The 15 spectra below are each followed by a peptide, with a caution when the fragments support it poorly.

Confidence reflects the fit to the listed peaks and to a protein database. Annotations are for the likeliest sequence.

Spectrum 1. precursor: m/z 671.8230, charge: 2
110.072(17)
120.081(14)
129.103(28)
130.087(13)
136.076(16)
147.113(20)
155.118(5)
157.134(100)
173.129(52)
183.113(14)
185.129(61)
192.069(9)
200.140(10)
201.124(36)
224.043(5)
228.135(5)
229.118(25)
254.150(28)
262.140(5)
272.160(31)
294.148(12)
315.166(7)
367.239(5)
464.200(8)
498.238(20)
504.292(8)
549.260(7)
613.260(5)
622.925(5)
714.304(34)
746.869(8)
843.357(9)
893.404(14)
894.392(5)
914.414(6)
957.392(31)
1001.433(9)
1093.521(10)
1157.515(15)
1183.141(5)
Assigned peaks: y_1 +K = 147.113, y_2 +D = 262.140, y_4 +SD = 464.200, y_6 +SY = 714.304, y_8 +SI = 914.414, y_9 +S = 1001.433, b_2 +ID = 229.118, y_1-H2O = 129.103, y_1-NH3 = 130.087, y_10-NH3 2+ = 549.260, a_2 = 201.124, imm(Y) = 136.076
Putative IDs:
1. IDLSSISYSDDK - confident, 98%
Backbone bonds with an ion: 7 of 11 | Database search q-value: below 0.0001 | Order taken from the database: I1-D2, S5-I6, S7-Y8, S9-D10
Probably mixed in: ALSLNETDGFM(ox)K, charge 2, m/z 671.32; its peaks: b_2 = 185.129, b_3 = 272.160, y_2 = 294.148, y_4 = 498.238, y_7 = 843.357, y_10 = 1157.515

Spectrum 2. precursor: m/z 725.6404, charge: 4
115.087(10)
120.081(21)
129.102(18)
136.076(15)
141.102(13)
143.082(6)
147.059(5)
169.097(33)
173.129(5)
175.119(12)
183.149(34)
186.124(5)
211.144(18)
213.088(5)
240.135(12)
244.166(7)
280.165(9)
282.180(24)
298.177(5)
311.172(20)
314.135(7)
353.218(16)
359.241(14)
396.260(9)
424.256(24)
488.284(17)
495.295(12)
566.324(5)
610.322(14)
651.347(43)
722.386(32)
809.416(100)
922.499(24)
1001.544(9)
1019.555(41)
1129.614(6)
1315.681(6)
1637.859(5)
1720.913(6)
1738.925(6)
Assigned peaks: y_1 +R = 175.119, y_3 +LA = 359.241, y_4 +E = 488.284, y_5 +Y = 651.347, y_6 +A = 722.386, y_7 +S = 809.416, y_8 +L = 922.499, y_9 +P = 1019.555, y_18 2+ = 1001.544, b_2 +AA = 143.082, b_3 +P = 240.135, b_4 +A = 311.172, b_5 +L = 424.256, b_6 +A = 495.295, b_7 +A = 566.324, a_2 = 115.087, a_5 = 396.260, int(AP-CO) = 141.102, int(AP) = 169.097, int(PL-CO) = 183.149, int(PL) = 211.144, int(PD) = 213.088, int(PLS-H2O) = 280.165, int(PAL) = 282.180, int(PLS) = 298.177, int(PDT) = 314.135, int(APAL) = 353.218, imm(F) = 120.081, imm(Y) = 136.076
Putative IDs:
1. AAPALAAGC[+71.0371]TFIIKPAPDTPLSAYELAR - fairly confident, 90%

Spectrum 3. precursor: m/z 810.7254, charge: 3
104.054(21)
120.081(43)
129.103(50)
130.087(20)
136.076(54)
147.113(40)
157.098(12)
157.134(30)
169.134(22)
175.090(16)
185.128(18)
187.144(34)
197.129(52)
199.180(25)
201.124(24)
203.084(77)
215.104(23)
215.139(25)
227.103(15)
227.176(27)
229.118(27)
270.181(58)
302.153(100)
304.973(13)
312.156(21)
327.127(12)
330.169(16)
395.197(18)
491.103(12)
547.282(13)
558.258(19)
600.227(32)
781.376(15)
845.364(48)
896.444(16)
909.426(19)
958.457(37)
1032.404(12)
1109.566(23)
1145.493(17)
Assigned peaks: y_1 +K = 147.113, y_3 +TM(ox) = 395.197, y_4 +Y = 558.258, y_7 +DAT = 845.364, y_8 +L = 958.457, b_2 +MA = 203.084, b_3 +V = 302.153, b_10 = 1032.404, b_11 +L = 1145.493, y_1-H2O = 129.103, y_1-NH3 = 130.087, y_7-CH4SO = 781.376, a_2 = 175.090, int(LT-CO) = 187.144, int(LT-H2O) = 197.129, int(LL-CO) = 199.180, int(DL-CO) = 201.124, int(LT) = 215.139, int(LL) = 227.176, int(DL) = 229.118, int(PND) = 327.127, int(PNDTGD) = 600.227, imm(M) = 104.054, imm(Y) = 136.076
Putative IDs:
1. MAVMPNDTGDLLTLLDATYTM(ox)K - fairly confident, 90%
Backbone bonds with an ion: 9 of 21 | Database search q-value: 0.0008 | Order taken from the database: M1-A2, M4-D10, L12-L14, D16-T18, T20-M21

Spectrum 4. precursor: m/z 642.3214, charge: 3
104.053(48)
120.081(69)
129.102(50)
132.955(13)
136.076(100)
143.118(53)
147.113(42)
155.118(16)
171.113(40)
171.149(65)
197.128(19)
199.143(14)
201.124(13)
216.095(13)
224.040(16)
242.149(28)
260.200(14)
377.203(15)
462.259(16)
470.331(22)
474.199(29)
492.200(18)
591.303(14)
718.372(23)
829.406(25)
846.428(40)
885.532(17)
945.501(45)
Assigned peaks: y_1 +K = 147.113, y_3 +TE = 377.203, y_6 +NNL = 718.372, y_7 +Q = 846.428, y_8 +V = 945.501, b_2 +VV = 199.143, y_1-H2O = 129.102, y_7-NH3 = 829.406, a_2 = 171.149, imm(M) = 104.053, imm(Y) = 136.076
Putative IDs:
1. VVGDMALYMVQNNLTEK - fairly confident, 90%
Backbone bonds with an ion: 6 of 16 | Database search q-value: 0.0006 | Order taken from the database: G3-M9, N12-L14, T15-E16

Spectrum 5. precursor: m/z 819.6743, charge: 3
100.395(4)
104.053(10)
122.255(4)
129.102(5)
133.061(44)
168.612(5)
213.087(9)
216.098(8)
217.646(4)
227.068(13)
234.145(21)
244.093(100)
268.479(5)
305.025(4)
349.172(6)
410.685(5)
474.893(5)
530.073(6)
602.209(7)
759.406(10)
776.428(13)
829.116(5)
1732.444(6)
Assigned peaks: y_2 +SK = 234.145, y_3 +D = 349.172, b_2 +DQ = 244.093, y_1-H2O = 129.102, b_2-NH3 = 227.068, a_2 = 216.098, int(PD) = 213.087, int(PDEEM) = 602.209, imm(M) = 104.053
Putative IDs:
1. DQMPDEEMVDYLSHC[+71.0371]MIDSK - tentative, 60%
2. anything else - tentative, 40%

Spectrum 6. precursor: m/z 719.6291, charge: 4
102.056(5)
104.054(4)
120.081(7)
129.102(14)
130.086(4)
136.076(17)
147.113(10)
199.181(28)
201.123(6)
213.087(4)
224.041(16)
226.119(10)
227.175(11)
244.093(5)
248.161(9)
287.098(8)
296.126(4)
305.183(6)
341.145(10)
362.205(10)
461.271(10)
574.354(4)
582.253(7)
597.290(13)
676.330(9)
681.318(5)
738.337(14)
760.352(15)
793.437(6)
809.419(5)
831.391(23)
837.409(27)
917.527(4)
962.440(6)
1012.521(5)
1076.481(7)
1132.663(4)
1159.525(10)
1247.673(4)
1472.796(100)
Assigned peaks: y_1 +K = 147.113, y_2 +T = 248.161, y_3 +N = 362.205, y_4 +V = 461.271, y_5 +I = 574.354, y_8 +TEI = 917.527, y_10 +SK = 1132.663, y_11 +D = 1247.673, y_13 +PQ = 1472.796, y_14 2+ +I = 793.437, b_2 +LL = 227.175, b_6 = 676.330, y_1-H2O = 129.102, y_1-NH3 = 130.086, b_11-H2O = 1159.525, a_2 = 199.181, int(SL) = 201.123, int(PD) = 213.087, int(PQ) = 226.119, int(QD) = 244.093, int(DGN) = 287.098, int(PQD) = 341.145, imm(E) = 102.056, imm(Y) = 136.076
Putative IDs:
1. LLDGNYPDTTSLIPQDSKTEIIVNTK - fairly confident, 90%
Backbone bonds with an ion: 12 of 25 | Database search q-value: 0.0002 | Order taken from the database: D3-Y6, P7-L12, P14-Q15, S17-K18, T19-I21

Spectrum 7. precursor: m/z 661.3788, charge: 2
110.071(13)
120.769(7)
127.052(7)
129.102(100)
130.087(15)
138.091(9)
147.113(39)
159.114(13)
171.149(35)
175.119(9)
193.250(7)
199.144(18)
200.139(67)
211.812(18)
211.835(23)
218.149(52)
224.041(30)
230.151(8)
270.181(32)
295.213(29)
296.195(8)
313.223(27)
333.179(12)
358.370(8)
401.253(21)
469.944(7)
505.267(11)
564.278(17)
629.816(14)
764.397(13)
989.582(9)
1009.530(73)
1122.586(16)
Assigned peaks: y_1 +K = 147.113, y_2 +A = 218.149, y_3 +D = 333.179, y_9 = 1009.530, y_9 2+ = 505.267, b_2 +AK = 200.139, b_3 +L = 313.223, b_9 = 989.582, y_1-H2O = 129.102, y_1-NH3 = 130.087, b_3-H2O = 295.213, b_3-NH3 = 296.195, int(PTHVE) = 564.278, imm(H) = 110.071
Putative IDs:
1. AKLPTHVEIDAK - fairly confident, 90%
Backbone bonds with an ion: 5 of 11 | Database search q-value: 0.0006 | Order taken from the database: A1-K2, P4-I9

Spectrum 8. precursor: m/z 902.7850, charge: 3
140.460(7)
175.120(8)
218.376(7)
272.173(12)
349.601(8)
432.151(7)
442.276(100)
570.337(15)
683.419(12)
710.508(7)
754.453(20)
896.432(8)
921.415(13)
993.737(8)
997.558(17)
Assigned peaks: y_1 +R = 175.120, y_4 +PGL = 442.276, y_5 +Q = 570.337, y_6 +L = 683.419, y_7 +A = 754.453, y_9 +NE = 997.558, b_4 = 432.151, b_8 = 921.415
Putative IDs:
1. MANDIYNVGSTTSELINEALQPGLR - fairly confident, 90%
Backbone bonds with an ion: 8 of 24 | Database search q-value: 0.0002 | Order taken from the database: M1-D4, I5-V8, G9-I16, N17-E18, P22-L24

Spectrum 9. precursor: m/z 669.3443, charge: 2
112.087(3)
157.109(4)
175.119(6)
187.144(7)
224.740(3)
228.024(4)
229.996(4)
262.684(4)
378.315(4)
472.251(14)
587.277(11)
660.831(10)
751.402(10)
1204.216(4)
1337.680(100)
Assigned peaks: y_1 +R = 175.119, y_7 = 751.402, b_4 = 472.251, b_5 +D = 587.277, y_1-H2O = 157.109, parent-NH3 2+ = 660.831, parent = 1337.680, imm(R-NH3) = 112.087
Putative IDs:
1. RSLDDGYLVGSR - fairly confident, 90%
Backbone bonds with an ion: 3 of 11 | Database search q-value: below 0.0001 | Order taken from the database: R1-D4, G6-S11

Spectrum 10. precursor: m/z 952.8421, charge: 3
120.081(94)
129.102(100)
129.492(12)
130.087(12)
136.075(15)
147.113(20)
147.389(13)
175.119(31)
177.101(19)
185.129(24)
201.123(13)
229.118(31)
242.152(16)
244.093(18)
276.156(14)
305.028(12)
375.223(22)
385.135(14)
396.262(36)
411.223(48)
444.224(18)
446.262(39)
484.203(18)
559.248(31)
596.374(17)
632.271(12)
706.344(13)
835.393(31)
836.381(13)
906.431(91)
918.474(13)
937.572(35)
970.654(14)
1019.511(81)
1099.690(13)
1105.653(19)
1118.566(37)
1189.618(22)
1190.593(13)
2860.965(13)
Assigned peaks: y_1 +K = 147.113, y_2 +E = 276.156, y_3 +V = 375.223, y_4 +A = 446.262, y_6 +EM = 706.344, y_7 +E = 835.393, y_8 +A = 906.431, y_9 +L = 1019.511, y_10 +V = 1118.566, y_11 +A = 1189.618, b_2 +ID = 229.118, b_9 = 937.572, b_11 +PA = 1105.653, y_1-H2O = 129.102, y_1-NH3 = 130.087, b_4-H2O = 411.223, a_2 = 201.123, int(LA) = 185.129, int(AAV) = 242.152, int(QD) = 244.093, int(LKPG) = 396.262, int(PAFQ) = 444.224, int(PAFQD) = 559.248, imm(F) = 120.081
Putative IDs:
1. IDLSLKPGLPAFQDTAAVLAEEMAVEK - confident, 99%
Backbone bonds with an ion: 13 of 26 | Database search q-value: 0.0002 | Order taken from the database: I1-D2, L3-L9, P10-A11, F12-A16, E22-M23

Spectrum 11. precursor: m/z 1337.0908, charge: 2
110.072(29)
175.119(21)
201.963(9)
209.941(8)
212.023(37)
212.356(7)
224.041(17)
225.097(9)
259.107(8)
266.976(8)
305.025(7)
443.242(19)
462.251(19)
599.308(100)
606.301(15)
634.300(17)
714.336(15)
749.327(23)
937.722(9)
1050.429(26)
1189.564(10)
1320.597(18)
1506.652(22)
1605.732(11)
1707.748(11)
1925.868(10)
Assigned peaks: y_1 +R = 175.119, y_3 +C[+71.0371]I = 462.251, y_4 +H = 599.308, y_5 +D = 714.336, y_10 = 1189.564, y_11 +M = 1320.597, y_13 +GE = 1506.652, y_14 +V = 1605.732, b_5 = 634.300, b_6 +D = 749.327, b_9-H2O = 1050.429, a_5 = 606.301, int(SH) = 225.097, imm(H) = 110.072
Putative IDs:
1. VFSHYDSMTVGEMSSTTVDHC[+71.0371]IR - fairly confident, 90%

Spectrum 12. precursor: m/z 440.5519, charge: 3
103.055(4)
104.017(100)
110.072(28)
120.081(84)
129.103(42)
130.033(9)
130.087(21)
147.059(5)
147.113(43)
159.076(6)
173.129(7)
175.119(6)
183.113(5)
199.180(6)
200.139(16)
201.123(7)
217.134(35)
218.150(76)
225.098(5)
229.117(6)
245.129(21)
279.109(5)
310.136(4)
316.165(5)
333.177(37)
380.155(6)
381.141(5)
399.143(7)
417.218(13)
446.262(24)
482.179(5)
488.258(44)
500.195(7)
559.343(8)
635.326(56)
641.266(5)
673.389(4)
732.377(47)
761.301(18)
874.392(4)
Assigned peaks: y_1 +K = 147.113, y_2 +A = 218.150, y_3 +D = 333.177, y_4 +L = 446.262, y_5 +L = 559.343, y_6 +N = 673.389, b_3 +C[+71.0371]SH = 399.143, b_4 +T = 500.195, b_6 +FN = 761.301, b_7 +L = 874.392, y_1-H2O = 129.103, y_1-NH3 = 130.087, y_2-H2O = 200.139, y_2-NH3 = 201.123, b_3-H2O = 381.141, b_4-H2O = 482.179, a_1 = 147.059, int(SH) = 225.098, int(LD) = 229.117, imm(H) = 110.072, imm(F) = 120.081
Putative IDs:
1. C[+71.0371]SHTFNLLDAK - fairly confident, 90%

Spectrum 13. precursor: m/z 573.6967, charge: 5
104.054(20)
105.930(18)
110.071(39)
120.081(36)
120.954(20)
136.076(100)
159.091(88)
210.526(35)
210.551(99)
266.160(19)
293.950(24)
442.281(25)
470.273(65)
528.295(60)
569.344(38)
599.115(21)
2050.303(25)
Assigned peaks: y_4 = 528.295, b_4 = 470.273, b_5 +V = 569.344, y_2-H2O = 266.160, a_4 = 442.281, imm(M) = 104.054, imm(H) = 110.071, imm(F) = 120.081, imm(Y) = 136.076, imm(W) = 159.091
Putative IDs:
1. ERAIVYENGPHVTTPEWMLLPFHK - tentative, 60%
2. anything else - tentative, 40%

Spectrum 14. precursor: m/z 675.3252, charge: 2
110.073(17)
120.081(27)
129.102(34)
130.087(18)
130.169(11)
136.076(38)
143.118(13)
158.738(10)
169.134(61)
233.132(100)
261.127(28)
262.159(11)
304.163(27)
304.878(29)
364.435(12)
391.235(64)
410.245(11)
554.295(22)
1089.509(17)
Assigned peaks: y_3 +PFK = 391.235, y_4 +Y = 554.295, y_9 = 1089.509, b_2 +M(ox)I = 261.127, y_1-H2O = 129.102, y_1-NH3 = 130.087, a_2 = 233.132, imm(F) = 120.081, imm(Y) = 136.076
Putative IDs:
1. M(ox)ISGEYVYPFK - fairly confident, 90%
Backbone bonds with an ion: 3 of 10 | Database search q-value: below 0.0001 | Order taken from the database: M1-I2, S3-V7, P9-K11

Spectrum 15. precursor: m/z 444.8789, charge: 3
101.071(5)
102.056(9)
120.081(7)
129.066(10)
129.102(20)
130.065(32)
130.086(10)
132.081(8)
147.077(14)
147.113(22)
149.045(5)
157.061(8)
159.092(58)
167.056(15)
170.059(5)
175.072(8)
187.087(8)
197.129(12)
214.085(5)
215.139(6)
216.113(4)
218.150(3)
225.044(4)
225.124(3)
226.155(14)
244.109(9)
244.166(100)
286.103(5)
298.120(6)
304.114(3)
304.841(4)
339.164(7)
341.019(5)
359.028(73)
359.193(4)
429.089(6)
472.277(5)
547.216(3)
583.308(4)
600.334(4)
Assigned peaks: y_1 +K = 147.113, y_2 +P = 244.166, y_3 +D = 359.193, y_4 +I = 472.277, y_5 +Q = 600.334, b_2 +SS = 175.072, b_3 +E = 304.114, b_5 +WG = 547.216, y_1-H2O = 129.102, y_1-NH3 = 130.086, y_2-H2O = 226.155, y_5-NH3 = 583.308, b_2-H2O = 157.061, b_3-H2O = 286.103, a_2 = 147.077, int(WG-CO) = 216.113, int(WG) = 244.109, imm(Q) = 101.071, imm(E) = 102.056, imm(W) = 159.092
Putative IDs:
1. SSEWGWQIDPK - confident, 99%
Backbone bonds with an ion: 8 of 10 | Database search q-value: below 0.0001 | Order taken from the database: W4-G5

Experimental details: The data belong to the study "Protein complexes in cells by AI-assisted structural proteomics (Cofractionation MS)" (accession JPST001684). Sample species: Bacillus subtilis subsp. subtilis str. 168. The study maps protein–protein interactions in Bacillus subtilis by combining in-cell crosslinking MS, co-fractionation MS and AlphaFold-Multimer structure prediction. In this co-fractionation dataset, lysates of cells crosslinked in vivo with DSSO and of untreated cells (three replicates each) were separated by size exclusion chromatography and fractions analysed by label-free LC-MS/MS to compare co-elution profiles. Digested with trypsin. Instrument = Q Exactive.